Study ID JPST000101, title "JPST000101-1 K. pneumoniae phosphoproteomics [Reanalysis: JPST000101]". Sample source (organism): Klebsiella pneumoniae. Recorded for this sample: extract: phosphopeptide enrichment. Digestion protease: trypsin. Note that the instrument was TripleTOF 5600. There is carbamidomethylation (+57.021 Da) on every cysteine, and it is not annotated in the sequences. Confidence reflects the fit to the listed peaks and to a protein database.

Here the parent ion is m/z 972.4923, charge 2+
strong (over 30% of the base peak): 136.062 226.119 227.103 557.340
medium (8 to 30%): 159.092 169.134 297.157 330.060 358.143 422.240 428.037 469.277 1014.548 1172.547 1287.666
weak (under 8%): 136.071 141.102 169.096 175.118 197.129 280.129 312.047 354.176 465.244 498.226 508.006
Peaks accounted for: [(175.118, "y1"), (358.143, "PEM internal"), (557.340, "y5"), (1014.548, "y10"), (1287.666, "y13")]
Top hit: LSPEMVSADTLAGDPITAR
Estimated confidence: possible
Other candidates: none in contention
Neutral mass: 1942.970 Da